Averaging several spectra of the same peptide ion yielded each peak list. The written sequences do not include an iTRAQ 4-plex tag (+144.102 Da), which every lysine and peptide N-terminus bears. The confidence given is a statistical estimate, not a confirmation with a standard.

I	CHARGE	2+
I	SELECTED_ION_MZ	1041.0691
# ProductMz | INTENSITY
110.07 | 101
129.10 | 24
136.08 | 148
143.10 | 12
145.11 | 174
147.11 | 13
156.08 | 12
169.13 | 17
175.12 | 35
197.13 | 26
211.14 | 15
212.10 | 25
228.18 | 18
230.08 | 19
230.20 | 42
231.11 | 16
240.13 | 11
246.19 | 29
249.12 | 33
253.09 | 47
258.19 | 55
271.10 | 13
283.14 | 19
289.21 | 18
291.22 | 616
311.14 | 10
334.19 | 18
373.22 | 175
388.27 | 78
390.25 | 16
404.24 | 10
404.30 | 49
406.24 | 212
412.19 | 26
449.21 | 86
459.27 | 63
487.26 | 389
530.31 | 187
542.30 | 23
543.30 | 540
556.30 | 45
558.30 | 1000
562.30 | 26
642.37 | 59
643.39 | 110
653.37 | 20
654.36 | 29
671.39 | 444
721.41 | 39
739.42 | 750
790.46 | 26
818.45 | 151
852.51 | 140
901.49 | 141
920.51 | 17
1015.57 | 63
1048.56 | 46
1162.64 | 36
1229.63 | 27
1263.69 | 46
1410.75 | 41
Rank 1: IDNALFTFYLPVHDK (99%)
Mods: only the fixed ones | Monoisotopic mass: 2080.1237 Da | Matched intensity: 93% | Backbone bonds with an ion: 14 of 14 | Source protein: Plasmepsin IV (PMIV, Q8IM16) | Residues: 270-284 | Organism: Plasmodium falciparum | Residues the ladder does not order: none
Identified fragments:
291.22,y1 +K
406.24,y2 +D
543.30,y3 +H
642.37,y4 +V
739.42,y5 +P
852.51,y6 +L
1015.57,y7 +Y
1162.64,y8 +F
1263.69,y9 +T
1410.75,y10 +F
258.19,b1 +I
373.22,b2 +D
487.26,b3 +N
558.30,b4 +A
671.39,b5 +L
818.45,b6 +F
1229.63,b9 +TFY
721.41,y5-H2O
653.37,b5-H2O
654.36,b5-NH3
901.49,b7-H2O
1048.56,b8-H2O
230.20,a1
459.27,a3
530.31,a4
643.39,a5
790.46,a6
169.13,internal-PV-CO
197.13,internal-PV
211.14,internal-LP
230.08,internal-DN
231.11,internal-FT-H2O
249.12,internal-FT
253.09,internal-HD
283.14,internal-FY-CO
311.14,internal-FY
334.19,internal-PVH
412.19,internal-TFY
449.21,internal-PVHD
110.07,Imm-H
136.08,Imm-Y
145.11,whole tag

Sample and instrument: Organism: Plasmodium falciparum. Which fragmentation method? HCD.